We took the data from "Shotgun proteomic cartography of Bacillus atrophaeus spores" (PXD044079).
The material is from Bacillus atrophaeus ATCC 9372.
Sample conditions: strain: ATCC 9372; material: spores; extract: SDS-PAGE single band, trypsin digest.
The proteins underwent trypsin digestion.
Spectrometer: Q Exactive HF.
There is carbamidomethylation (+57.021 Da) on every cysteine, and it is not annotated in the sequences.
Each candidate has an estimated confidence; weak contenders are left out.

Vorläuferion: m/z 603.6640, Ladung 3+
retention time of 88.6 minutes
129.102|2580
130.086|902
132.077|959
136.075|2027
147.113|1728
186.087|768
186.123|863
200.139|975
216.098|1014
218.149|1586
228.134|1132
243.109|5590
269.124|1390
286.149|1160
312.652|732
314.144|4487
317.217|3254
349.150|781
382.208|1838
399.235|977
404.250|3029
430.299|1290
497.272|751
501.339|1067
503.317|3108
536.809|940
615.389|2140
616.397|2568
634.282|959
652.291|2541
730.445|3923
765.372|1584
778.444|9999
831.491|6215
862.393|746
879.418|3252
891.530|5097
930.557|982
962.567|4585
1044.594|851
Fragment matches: y8 = 831.491, y7 = 730.445, y3 = 317.217, b8 = 879.418, y5 = 503.317, y4 = 404.250, y1-H2O = 129.102, y6 = 616.397, b6 = 652.291, immonium Y = 136.075, y1 = 147.113, y2 = 218.149, b7 = 765.372, int(LN) = 228.134, int(TN) = 216.098, y9 = 930.557, y2-H2O = 200.139, b6-H2O = 634.282, y1-NH3 = 130.086, y10 = 1044.594, b8-NH3 = 862.393
Call: ASKDSYLNVTNIVSVAK
Reliability: 0.99
Elemental formula: C79H133N21O27
Calculated mass: 1807.9680 Da
Error: +1.2 ppm
Backbone bonds with an ion: 11 of 16
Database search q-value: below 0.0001
From protein: Biotin carboxylase (BATR1942_10485, A0ABN3ZAQ7)
Order not fixed by the main ion series: A1-Y6
Likely interfering peptide: GGQAIYNALGLK [z=2] - b3 = 243.109, b4 = 314.144, y4 = 430.299, y5 = 501.339, y7 = 778.444, y8 = 891.530, y9 = 962.567